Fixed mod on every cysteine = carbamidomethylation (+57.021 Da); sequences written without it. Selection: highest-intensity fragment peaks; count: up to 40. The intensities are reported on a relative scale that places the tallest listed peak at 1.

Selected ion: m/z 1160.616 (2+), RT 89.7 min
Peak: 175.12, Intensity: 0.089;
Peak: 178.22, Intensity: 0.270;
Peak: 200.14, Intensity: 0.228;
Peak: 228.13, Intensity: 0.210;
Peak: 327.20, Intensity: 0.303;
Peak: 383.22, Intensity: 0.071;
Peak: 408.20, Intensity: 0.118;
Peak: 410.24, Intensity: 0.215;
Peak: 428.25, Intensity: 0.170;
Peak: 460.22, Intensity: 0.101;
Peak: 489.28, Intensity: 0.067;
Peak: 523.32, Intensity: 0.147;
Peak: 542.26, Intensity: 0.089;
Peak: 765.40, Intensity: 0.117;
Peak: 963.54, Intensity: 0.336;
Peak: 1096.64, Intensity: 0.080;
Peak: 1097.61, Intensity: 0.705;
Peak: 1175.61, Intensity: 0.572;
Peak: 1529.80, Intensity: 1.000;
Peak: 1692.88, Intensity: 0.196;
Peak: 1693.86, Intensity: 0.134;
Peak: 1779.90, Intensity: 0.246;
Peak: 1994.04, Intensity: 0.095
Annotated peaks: y8 963.54; y10 1175.61; y14 1529.80; y14^2+ 765.40; y15 1692.88; y16 1779.90; y18 1994.04; b2 228.13; b3 327.20; b4 428.25; b4-H2O 410.24; b5-H2O 523.32; a2 200.14
Match: NLVTISYPSGIPDGQLQAYRK
Match probability: 0.90
Formula: C104H166N28O32; Monoisotopic mass: 2319.2223 Da; Intensity explained: 69%; Backbone bonds with an ion: 8 of 20; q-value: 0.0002; Source protein: Ufm1-specific protease 2 (UFSP2, Q9NUQ7); Order not fixed by the main ion series: N1-L2, P8-I11, P12-D13, G14-K21

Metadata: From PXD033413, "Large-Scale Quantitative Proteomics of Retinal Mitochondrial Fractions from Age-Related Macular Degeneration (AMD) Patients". The sample under study is from Homo sapiens. Experimental condition: material: retinal pigment epithelium, organelle-enriched fraction; clinical group: early AMD (Minnesota Grading System stage 2). Digested with trypsin. Acquisition was done on Orbitrap Fusion Lumos.